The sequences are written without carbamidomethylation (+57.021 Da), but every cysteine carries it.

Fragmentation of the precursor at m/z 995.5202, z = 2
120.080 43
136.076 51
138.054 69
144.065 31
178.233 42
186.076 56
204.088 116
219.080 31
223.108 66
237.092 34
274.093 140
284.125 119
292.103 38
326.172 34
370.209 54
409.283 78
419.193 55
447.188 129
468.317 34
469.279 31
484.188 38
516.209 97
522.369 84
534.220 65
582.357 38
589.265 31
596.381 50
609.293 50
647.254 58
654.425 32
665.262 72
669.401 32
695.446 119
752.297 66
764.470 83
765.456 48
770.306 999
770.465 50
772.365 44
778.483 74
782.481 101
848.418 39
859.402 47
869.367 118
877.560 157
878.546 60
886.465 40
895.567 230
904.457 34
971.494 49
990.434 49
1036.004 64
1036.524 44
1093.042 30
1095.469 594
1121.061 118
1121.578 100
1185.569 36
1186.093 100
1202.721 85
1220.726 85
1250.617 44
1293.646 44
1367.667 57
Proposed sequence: LLLQQVSLPEVPGEYSMS
Confidence: 90%
Modified residues: none; Elemental formula: C89H144N20O29S; Matched intensity: 61%; Cleavages seen: 8 of 17; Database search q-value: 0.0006; Protein: Alpha-2-macroglobulin (A2M, Q7SIH1); Residues: 1335-1352; Taxon: Bos taurus; Termini: one end was not made by the enzyme; Residues whose order the peaks leave open: L1-Q4, P9-E10, P12-S16, M17-S18
Annotation:
y2	237.092
y7	770.306
y8	869.367
y10	1095.469
b4	468.317
b5	596.381
b6	695.446
b7	782.481
b8	895.567
b11	1220.726
y2-H2O	219.080
y7-H2O	752.297
b7-H2O	764.470
b7-NH3	765.456
b8-H2O	877.560
b8-NH3	878.546
b11-H2O	1202.721
int. PGE	284.125
int. PEV	326.172
int. LQQ	370.209
int. PGEY	447.188
int. LQQV	469.279
int. PGEYS	534.220
int. PEVPGE	609.293
int. PGEYSM	665.262
imm(Y)	136.076

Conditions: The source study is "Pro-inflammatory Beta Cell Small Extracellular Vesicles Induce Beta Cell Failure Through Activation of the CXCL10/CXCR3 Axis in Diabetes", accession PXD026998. The sample originates from Mus musculus. Experimental condition: strain: MIN6; material: small extracellular vesicles from beta cells; treatment: pro-inflammatory cytokines. The protease used was trypsin. Precursors were fragmented using HCD; instrument: Orbitrap Fusion Lumos.